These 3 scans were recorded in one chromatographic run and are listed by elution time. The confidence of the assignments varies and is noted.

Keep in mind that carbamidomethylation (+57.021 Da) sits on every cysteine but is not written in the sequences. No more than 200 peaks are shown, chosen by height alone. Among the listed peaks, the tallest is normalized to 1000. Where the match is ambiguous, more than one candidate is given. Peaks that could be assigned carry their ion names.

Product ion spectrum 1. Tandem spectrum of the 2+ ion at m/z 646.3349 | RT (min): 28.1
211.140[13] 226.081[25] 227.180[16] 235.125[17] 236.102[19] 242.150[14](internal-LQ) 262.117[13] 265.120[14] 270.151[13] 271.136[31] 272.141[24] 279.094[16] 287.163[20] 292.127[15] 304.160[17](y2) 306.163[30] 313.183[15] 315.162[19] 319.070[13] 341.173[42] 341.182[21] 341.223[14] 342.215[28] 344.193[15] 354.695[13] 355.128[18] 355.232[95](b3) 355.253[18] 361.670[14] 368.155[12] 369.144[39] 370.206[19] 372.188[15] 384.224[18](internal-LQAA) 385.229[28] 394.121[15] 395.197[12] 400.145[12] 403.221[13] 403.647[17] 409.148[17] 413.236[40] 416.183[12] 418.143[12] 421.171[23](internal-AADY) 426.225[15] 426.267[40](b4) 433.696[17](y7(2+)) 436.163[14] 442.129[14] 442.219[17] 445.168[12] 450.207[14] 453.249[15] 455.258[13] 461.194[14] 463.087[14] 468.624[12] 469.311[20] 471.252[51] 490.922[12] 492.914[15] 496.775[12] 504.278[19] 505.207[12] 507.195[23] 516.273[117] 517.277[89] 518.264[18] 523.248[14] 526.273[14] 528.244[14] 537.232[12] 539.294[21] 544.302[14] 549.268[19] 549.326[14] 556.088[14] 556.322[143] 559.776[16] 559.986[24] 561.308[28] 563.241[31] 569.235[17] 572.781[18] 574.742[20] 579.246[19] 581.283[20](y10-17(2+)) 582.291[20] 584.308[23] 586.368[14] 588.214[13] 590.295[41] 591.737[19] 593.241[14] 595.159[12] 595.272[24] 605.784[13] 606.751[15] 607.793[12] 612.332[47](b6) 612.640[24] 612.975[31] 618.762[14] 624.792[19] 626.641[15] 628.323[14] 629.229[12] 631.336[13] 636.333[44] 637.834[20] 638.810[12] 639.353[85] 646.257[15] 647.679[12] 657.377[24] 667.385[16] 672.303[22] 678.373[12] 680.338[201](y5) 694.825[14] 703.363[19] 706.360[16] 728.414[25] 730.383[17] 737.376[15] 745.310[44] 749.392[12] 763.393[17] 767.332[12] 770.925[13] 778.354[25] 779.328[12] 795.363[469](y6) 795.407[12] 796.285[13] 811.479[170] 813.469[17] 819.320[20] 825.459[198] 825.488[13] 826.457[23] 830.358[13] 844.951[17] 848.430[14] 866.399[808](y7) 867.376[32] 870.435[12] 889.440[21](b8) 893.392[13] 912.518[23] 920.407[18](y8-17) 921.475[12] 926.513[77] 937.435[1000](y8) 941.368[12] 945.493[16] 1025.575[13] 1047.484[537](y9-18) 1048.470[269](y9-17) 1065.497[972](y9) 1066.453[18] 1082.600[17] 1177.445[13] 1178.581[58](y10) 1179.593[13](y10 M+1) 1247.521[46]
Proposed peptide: LLQAADYNVER (secure)
Modifications: none; Molecular formula: C56H90N16O19; Calculated mass: 1290.6568 Da; Measured neutral mass: 1290.655 Da; Order not fixed by the main ion series: Y7-N8, E10-R11

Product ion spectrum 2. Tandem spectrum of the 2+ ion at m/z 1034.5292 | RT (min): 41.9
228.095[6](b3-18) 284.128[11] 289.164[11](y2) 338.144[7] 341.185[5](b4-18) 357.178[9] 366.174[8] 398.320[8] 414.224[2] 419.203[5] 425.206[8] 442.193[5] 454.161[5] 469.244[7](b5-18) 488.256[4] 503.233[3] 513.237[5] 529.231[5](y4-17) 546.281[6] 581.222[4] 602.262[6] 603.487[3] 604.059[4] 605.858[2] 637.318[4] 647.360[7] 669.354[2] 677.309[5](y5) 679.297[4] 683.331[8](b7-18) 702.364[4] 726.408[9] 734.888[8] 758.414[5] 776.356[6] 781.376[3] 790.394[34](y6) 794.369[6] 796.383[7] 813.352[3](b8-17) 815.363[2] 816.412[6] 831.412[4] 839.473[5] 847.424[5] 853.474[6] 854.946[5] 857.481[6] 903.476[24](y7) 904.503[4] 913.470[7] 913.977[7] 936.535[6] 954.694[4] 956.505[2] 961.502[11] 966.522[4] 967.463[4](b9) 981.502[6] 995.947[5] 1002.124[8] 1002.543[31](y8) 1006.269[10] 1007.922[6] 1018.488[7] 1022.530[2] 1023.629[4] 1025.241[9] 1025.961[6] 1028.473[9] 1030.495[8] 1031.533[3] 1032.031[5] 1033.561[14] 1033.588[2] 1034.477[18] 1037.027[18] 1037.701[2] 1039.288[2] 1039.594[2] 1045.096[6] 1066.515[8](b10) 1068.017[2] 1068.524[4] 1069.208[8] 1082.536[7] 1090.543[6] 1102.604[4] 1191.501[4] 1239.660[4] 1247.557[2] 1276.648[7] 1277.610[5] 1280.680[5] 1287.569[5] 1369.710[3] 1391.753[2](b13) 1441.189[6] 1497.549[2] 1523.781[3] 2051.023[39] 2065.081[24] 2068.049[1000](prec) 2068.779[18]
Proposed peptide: SGTIQDVEHVVILMQENR (uncertain)
Measured neutral mass: 2067.044 Da

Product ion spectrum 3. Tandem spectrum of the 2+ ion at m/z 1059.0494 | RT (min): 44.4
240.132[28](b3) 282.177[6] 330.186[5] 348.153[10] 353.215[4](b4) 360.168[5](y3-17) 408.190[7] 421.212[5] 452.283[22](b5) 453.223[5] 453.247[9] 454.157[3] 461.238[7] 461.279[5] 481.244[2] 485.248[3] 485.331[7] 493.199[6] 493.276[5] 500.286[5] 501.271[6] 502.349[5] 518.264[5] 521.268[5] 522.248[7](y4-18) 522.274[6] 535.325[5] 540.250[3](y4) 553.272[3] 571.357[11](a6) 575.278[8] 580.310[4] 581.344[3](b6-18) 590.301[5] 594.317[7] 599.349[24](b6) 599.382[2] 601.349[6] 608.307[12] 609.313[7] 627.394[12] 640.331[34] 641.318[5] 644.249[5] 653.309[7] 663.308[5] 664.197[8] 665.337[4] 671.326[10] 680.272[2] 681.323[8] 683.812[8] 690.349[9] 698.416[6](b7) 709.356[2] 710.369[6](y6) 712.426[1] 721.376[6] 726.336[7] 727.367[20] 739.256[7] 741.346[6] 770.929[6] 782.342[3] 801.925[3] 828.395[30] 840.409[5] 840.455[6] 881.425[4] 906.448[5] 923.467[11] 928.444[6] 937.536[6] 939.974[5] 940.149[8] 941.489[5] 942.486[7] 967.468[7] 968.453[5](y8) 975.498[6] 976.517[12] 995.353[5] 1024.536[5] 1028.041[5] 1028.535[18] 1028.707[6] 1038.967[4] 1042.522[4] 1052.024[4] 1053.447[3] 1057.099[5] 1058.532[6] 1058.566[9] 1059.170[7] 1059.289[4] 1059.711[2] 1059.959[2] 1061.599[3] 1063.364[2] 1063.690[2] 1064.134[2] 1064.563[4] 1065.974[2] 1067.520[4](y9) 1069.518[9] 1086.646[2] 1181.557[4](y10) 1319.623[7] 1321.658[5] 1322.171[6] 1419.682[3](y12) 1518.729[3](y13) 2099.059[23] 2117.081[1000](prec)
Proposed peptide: APALVFVTHNVEEAVYMAR (uncertain)
Measured neutral mass: 2116.084 Da

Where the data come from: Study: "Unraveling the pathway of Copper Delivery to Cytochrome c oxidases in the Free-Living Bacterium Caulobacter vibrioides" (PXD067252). Sample source (organism): Caulobacter vibrioides NA1000. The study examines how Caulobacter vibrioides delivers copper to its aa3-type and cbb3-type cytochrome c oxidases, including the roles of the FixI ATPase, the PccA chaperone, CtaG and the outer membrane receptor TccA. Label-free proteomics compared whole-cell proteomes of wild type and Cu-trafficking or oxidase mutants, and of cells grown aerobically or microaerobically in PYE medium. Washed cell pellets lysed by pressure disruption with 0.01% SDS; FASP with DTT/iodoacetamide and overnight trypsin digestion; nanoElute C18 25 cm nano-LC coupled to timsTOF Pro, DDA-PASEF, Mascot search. Experimental condition: strain: NA1000; material: whole cells. The digesting enzyme was trypsin. Measurements were performed with timsTOF Pro as the instrument.